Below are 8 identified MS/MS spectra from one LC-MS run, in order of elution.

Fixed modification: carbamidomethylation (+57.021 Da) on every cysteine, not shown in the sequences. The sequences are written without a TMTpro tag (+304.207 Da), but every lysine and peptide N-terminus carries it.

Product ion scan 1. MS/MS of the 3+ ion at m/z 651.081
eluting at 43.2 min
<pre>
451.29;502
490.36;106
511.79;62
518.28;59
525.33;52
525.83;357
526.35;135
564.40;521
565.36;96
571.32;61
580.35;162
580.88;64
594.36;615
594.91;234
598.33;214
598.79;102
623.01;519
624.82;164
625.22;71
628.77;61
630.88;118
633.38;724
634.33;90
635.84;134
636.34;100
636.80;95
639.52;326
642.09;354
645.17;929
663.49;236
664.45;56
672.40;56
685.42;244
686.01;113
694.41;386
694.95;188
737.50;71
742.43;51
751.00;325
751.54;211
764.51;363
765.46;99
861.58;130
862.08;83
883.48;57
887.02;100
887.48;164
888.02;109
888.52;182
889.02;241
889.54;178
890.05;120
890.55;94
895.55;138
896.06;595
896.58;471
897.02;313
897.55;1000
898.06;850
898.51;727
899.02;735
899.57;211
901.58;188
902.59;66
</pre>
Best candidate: KNQAHTVIK (99%)
Stretches of unproven order: N2-Q3
Ions assigned: y1+ 451.29, y2+ 564.40, y3+ 663.49, y4+ 764.51, y5+ 901.58, b1+ 737.50, b3++ 490.36, b4++ 525.83, b5++ 594.36, b7++ 694.41, b8++ 751.00, y2+ isotope 565.36, y3+ isotope 664.45, y4+ isotope 765.46, y5+ isotope 902.59

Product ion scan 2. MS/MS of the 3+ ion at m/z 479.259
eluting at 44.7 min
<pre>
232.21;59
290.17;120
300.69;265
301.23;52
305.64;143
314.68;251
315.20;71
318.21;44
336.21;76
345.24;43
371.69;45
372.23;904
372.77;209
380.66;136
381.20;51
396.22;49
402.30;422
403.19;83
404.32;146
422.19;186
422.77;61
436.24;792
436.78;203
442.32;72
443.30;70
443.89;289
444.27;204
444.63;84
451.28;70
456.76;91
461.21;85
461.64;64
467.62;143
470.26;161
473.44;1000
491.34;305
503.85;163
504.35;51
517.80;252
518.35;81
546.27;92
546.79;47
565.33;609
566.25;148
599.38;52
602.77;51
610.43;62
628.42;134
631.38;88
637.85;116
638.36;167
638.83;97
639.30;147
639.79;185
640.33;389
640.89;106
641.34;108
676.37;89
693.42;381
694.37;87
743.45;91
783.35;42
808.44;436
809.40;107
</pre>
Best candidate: VSHDQYGLGR (99%)
Stretches of unproven order: none
Ions assigned: y2+ 232.21, y3+ 345.24, y4+ 402.30, y5+ 565.33, y6+ 693.42, y7+ 808.44, b1+ 404.32, b2+ 491.34, b3+ 628.42, b3++ 314.68, b4+ 743.45, b4++ 372.23, b5++ 436.24, b6++ 517.80, b7++ 546.27, b8++ 602.77, b9++ 631.38, y6-NH3+ 676.37, b3-H2O+ 610.43, y4+ isotope 403.19, y5+ isotope 566.25, y6+ isotope 694.37, y7+ isotope 809.40

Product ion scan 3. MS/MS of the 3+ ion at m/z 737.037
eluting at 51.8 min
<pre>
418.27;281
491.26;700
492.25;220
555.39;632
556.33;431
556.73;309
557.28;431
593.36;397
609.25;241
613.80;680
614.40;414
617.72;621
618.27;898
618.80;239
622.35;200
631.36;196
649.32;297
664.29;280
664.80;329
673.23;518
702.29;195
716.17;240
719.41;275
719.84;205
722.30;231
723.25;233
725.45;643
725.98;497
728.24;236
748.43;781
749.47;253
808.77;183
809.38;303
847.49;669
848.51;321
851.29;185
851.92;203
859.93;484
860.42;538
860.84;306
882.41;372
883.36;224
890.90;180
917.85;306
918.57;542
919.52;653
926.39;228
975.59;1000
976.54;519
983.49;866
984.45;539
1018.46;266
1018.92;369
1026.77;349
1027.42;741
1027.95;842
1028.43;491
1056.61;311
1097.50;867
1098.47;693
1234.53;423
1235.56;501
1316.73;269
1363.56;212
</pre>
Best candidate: ADGTVVQHNTCEYAIAR (99%)
Stretches of unproven order: G3-T4, I15-A16
Ions assigned: y5+ 593.36, y6+ 722.30, y7+ 882.41, y8+ 983.49, y9+ 1097.50, y10+ 1234.53, y10++ 618.27, y15++ 859.93, y16++ 917.85, b2+ 491.26, b4+ 649.32, b5+ 748.43, b6+ 847.49, b7+ 975.59, b8++ 557.28, b9++ 613.80, b10++ 664.80, b12++ 809.38, b13++ 890.90, b14++ 926.39, b16++ 1018.46, b4-H2O+ 631.36, y10-NH3++ or y10-H2O++ 609.25, b5+ isotope 749.47, b6+ isotope 848.51, y7+ isotope 883.36, b7+ isotope 976.54, y8+ isotope 984.45, y9+ isotope 1098.47

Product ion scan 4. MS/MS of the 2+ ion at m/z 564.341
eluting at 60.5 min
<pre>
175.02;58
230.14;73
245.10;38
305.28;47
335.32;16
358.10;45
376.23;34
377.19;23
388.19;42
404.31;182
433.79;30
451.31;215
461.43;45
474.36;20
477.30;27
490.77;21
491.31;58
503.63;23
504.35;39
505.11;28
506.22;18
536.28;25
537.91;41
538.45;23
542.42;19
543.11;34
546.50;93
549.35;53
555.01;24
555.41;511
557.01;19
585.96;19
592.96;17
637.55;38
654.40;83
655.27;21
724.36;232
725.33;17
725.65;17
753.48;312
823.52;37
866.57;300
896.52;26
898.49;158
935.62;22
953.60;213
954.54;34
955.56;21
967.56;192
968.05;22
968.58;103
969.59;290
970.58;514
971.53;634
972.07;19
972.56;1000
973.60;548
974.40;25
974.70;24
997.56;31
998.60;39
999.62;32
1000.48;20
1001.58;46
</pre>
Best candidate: VSYVISR (99%)
Stretches of unproven order: none
Ions assigned: y1+ 175.02, y4+ 474.36, y6+ 724.36, b1+ 404.31, b2+ 491.31, b3+ 654.40, b4+ 753.48, b5+ 866.57, b6+ 953.60, y2-NH3+ 245.10, b6-H2O+ 935.62, a1+ 376.23, parent-H2O++ 555.41, b3+ isotope 655.27, y6+ isotope 725.33, b6+ isotope 954.54

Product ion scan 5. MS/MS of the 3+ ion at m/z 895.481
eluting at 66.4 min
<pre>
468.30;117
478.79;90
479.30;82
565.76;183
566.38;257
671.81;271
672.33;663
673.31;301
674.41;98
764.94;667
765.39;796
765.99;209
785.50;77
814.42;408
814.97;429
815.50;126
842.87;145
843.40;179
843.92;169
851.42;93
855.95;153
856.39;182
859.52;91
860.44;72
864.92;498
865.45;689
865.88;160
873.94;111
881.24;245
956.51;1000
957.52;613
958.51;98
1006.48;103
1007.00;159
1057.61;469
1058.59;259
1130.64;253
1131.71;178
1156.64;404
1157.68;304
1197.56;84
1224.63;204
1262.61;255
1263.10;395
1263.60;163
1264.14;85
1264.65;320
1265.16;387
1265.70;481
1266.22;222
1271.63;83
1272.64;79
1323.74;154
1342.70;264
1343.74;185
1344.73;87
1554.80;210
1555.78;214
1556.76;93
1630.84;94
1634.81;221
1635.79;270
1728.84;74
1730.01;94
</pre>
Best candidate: ARPLPYQPDADVTPGEGGALTVR (90%)
Stretches of unproven order: A1-Q7, P8-A10, G15-E16, G17-R23
Ions assigned: y9+ 859.52, y10+ 956.51, y10++ 478.79, y11+ 1057.61, y12+ 1156.64, y13+ 1271.63, y16+ 1554.80, b7+ 1130.64, b7++ 565.76, b11++ 765.39, b12++ 814.42, b13+ 1728.84, b13++ 865.45, b16++ 1007.00, y8-NH3+ 785.50, b13-H2O++ 855.95, y14++ or b9++ 671.81, y14+ or b9+ 1342.70, y10+ isotope 957.52, y11+ isotope 1058.59, b7+ isotope 1131.71, y12+ isotope 1157.68, y13+ isotope 1272.64, y16+ isotope 1555.78, b13+ isotope 1730.01

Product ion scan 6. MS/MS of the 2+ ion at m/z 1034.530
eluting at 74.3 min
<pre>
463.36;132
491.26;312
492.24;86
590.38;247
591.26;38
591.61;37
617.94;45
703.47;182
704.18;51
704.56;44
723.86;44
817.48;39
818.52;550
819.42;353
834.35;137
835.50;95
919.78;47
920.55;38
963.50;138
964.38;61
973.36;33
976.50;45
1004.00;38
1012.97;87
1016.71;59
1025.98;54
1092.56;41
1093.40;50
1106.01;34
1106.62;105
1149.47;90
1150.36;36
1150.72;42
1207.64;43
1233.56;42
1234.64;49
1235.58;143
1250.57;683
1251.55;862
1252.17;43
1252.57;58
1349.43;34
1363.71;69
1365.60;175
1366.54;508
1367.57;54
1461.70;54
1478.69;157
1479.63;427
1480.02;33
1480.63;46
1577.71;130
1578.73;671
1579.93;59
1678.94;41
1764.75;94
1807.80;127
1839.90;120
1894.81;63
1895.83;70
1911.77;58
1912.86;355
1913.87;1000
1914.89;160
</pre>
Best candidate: WVIDTGEEQTTIESR (99%)
Stretches of unproven order: Q9-R15
Ions assigned: y7+ 834.35, y8+ 963.50, y9+ 1092.56, y10+ 1149.47, y11+ 1250.57, y12+ 1365.60, y13+ 1478.69, y14+ 1577.71, b1+ 491.26, b2+ 590.38, b3+ 703.47, b4+ 818.52, b6+ 976.50, b8+ 1234.64, y7-NH3+ 817.48, y11-NH3+ 1233.56, y13-NH3+ 1461.70, a1+ 463.36, b1+ isotope 492.24, b2+ isotope 591.26, b4+ isotope 819.42, y7+ isotope 835.50, y8+ isotope 964.38, y10+ isotope 1150.36

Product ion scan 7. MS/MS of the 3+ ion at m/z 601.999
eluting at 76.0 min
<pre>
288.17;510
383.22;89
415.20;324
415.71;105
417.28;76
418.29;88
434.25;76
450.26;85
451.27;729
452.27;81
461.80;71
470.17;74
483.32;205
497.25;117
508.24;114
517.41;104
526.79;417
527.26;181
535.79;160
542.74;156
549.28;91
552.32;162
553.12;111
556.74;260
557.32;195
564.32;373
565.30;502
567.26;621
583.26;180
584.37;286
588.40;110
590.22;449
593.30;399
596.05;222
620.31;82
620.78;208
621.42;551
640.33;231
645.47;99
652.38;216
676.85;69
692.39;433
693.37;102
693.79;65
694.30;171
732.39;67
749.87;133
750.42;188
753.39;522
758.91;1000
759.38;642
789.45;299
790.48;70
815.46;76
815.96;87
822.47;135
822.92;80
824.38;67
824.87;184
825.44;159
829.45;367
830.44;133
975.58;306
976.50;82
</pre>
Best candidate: IVAGSGWHQFELR (99%)
Stretches of unproven order: none
Ions assigned: y2+ 288.17, y3+ 417.28, y4+ 564.32, y5+ 692.39, y6+ 829.45, y6++ 415.20, y7++ 508.24, y12++ 693.79, b1+ 418.29, b2+ 517.41, b3+ 588.40, b4+ 645.47, b5+ 732.39, b6+ 789.45, b7+ 975.58, b8++ 556.74, b9++ 620.78, b11++ 758.91, b12++ 815.46, b11-H2O++ 749.87, parent-H2O+++ 596.05, y5+ isotope 693.37, b6+ isotope 790.48, y6+ isotope 830.44, b7+ isotope 976.50

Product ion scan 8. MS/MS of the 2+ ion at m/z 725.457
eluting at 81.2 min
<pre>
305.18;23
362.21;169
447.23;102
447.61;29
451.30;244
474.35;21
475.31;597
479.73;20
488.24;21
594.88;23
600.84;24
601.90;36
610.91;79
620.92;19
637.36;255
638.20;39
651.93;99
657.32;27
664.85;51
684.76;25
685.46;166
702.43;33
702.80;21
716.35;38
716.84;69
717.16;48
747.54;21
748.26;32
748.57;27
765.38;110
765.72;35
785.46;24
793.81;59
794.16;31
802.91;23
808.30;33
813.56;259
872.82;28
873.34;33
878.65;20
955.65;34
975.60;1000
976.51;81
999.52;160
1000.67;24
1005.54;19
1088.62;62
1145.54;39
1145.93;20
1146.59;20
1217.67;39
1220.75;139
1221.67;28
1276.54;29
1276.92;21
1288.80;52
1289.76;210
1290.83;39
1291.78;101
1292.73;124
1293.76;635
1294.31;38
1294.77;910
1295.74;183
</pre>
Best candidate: GLPLQWK (99%)
Stretches of unproven order: none
Ions assigned: y1+ 451.30, y2+ 637.36, y3+ 765.38, y4+ 878.65, y5+ 975.60, y5++ 488.24, y6+ 1088.62, b1+ 362.21, b2+ 475.31, b4+ 685.46, b5+ 813.56, b6+ 999.52, a2+ 447.23, a5+ 785.46, y2+ isotope 638.20, y5+ isotope 976.51, b6+ isotope 1000.67

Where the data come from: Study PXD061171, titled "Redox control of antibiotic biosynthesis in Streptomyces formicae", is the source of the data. The biological material was derived from Streptomyces formicae. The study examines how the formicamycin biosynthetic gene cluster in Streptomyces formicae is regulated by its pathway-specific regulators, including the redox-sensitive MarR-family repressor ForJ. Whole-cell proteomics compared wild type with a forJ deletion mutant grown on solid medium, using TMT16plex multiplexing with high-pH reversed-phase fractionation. Conditions of this sample: material: whole-cell biomass; medium: SFM agar; time: 5 days growth. Enzyme: trypsin. For these measurements the instrument was Orbitrap Eclipse and fragmentation was done by CID. Expect fragment mass errors of up to 0.5 m/z.